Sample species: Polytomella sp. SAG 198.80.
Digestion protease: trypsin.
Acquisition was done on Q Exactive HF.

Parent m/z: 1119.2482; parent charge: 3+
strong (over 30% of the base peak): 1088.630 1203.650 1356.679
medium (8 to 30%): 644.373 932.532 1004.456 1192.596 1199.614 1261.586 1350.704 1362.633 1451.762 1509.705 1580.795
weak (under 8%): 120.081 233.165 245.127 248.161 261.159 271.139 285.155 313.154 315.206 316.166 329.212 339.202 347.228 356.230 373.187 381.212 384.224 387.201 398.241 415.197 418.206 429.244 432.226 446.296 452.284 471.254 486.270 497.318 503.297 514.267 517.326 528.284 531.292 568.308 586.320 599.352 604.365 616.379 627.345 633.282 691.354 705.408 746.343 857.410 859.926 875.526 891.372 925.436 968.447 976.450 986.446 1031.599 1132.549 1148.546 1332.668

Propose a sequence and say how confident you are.
* IFVGNLPFATTDEELKETFN[Deamidated]GVGGLTSAVVTK | confident, 99%

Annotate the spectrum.
| m/z | ion |
|---|---|
| 120.081 | imm(F) |
| 233.165 | a2 |
| 245.127 | internal PF |
| 248.161 | y2 |
| 261.159 | b2 |
| 271.139 | internal VGN |
| 285.155 | internal GNL |
| 316.166 | internal PFA |
| 329.212 | y3-H2O |
| 347.228 | y3 |
| 384.224 | internal VGNL |
| 418.206 | internal FVGN |
| 429.244 | internal LPFA |
| 446.296 | y4 |
| 503.297 | a5 |
| 514.267 | b5-NH3 |
| 517.326 | y5 |
| 531.292 | b5 |
| 604.365 | y6 |
| 616.379 | a6 |
| 627.345 | b6-NH3 |
| 633.282 | internal PFATTD |
| 644.373 | b6 |
| 705.408 | y7 |
| 875.526 | y9 |
| 932.532 | y10 |
| 1031.599 | y11 |
| 1088.630 | y12 |
| 1203.650 | y13 |
| 1350.704 | y14 |
| 1356.679 | y26++ |
| 1451.762 | y15 |
| 1580.795 | y16 |

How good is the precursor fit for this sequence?
m/z (calc) = 1119.2484; error = -0.2 ppm.

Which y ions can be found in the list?
y2, y3, y4, y5, y6, y7, y9, y10, y11, y12, y13, y14, y15, y16 and y26.

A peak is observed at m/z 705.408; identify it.
For m/z 705.408, the assignment is y7: the last 7 residues (TSAVVTK), charge 1+.